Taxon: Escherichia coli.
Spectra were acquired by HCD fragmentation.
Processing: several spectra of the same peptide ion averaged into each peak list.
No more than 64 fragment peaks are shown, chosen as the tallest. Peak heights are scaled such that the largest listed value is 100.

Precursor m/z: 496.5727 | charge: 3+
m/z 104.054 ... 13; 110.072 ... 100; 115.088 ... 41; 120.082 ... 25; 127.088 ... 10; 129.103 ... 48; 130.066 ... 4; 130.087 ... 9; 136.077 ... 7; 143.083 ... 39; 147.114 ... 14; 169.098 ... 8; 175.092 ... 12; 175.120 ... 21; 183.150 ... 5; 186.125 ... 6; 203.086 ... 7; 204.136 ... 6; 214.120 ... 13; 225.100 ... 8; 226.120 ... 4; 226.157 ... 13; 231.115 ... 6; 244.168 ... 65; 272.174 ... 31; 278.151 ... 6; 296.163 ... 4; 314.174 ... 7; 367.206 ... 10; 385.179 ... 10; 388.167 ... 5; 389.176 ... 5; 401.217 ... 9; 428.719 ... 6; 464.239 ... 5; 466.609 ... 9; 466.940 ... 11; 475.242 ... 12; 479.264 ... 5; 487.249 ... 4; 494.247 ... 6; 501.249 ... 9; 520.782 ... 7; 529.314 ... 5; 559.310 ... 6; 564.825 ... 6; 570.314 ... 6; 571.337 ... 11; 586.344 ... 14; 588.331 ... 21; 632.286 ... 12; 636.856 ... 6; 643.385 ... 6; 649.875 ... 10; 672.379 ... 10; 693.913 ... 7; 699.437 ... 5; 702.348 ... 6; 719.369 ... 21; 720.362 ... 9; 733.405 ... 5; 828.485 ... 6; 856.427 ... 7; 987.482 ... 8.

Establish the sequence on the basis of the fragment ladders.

Converting the precursor at m/z 496.5727 (3+) to neutral mass gives 1486.696 Da.

y-ion series, C-terminus onward, starting at 19.018 (water plus a proton):
y1 175.120: +156.102 = R
y3 475.242: +300.122 = a gap that may be H + Y, or N + W (this step gives no order)
y4 588.331: +113.089 = L/I
y5 719.369: +131.038 = M
y6 856.427: +137.058 = H
y7 987.482: +131.055 = M
The whole peptide (MH+) lies 500.22 above the last y ion, matching a gap (residues unknown)

Series: b; read from: N-terminus; start: a proton (1.007):
b2 225.100: +224.093 = a gap that may be H + S (this step gives no order)
b3 388.167: +163.067 = Y
b4 501.249: +113.082 = L/I
b5 632.286: +131.037 = M

That gives [224.093 Da]YLMHML[300.122 Da]R; these steps do not settle the rest. L stands for leucine or isoleucine, which have the same mass.

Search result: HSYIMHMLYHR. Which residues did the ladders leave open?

224.093: HS, 224.091 by calculation
300.122: YH, 300.122 by calculation
The peptide's calculated mass is 1486.696 Da.

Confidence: 99%
Peak assignments: M immonium at 104.054; H immonium at 110.072; Y immonium at 136.077; y1 at 175.120; b2 at 225.100; b6++ at 385.179; b3 at 388.167; y6++ at 428.719; y3 at 475.242; y7++ at 494.247; b4 at 501.249; y4-H2O at 570.314; y4 at 588.331; b5 at 632.286; y5-NH3 at 702.348; y5 at 719.369; y5 iso1 at 720.362; y6 at 856.427; y7 at 987.482